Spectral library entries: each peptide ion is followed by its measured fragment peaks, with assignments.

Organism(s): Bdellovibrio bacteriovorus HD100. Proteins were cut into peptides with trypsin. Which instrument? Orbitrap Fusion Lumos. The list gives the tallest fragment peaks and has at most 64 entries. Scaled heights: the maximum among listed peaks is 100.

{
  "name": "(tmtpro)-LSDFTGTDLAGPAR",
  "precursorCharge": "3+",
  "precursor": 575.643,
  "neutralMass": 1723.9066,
  "ms2": [[120.081, 31, "immonium F"], [175.119, 15, "y1"], [201.123, 3], [217.081, 2, "int. TD"], [226.118, 3, "int. AGP"], [226.811, 8], [226.826, 30], [233.179, 3], [249.124, 2, "int. FT"], [256.092, 7], [305.214, 8, "tag ion"], [326.182, 8, "y3-NH3"], [343.208, 9, "y3"], [357.141, 3], [359.240, 2], [383.203, 9, "y4-NH3"], [388.288, 3], [390.304, 3, "a1"], [400.230, 58, "y4"], [418.299, 17, "b1"], [425.736, 11], [434.741, 9], [440.248, 4], [451.320, 24], [454.249, 9], [471.266, 58, "y5"], [487.319, 5, "b2-H2O"], [505.329, 8, "b2"], [535.324, 8], [548.336, 5], [550.387, 8], [562.284, 7], [580.364, 10], [584.351, 31, "y6"], [612.356, 6], [612.858, 29], [619.353, 4], [620.357, 100, "b3"], [634.390, 16], [651.398, 3], [669.401, 10], [699.378, 21, "y7"], [709.403, 6], [739.432, 10, "a4"], [747.476, 7], [767.425, 35, "b4"], [782.454, 10], [782.954, 21], [784.964, 5], [800.424, 9, "y8"], [810.453, 7], [820.440, 2], [839.433, 9, "y9-H2O"], [857.446, 23, "y9"], [868.475, 10, "b5"], [907.503, 3], [925.497, 7, "b6"], [940.486, 6, "y10-H2O"], [958.492, 5, "y10"], [1141.571, 10, "b8"], [1156.042, 2], [1402.762, 3], [1404.775, 5], [1412.783, 2]]
}
Reliability: confident, 99%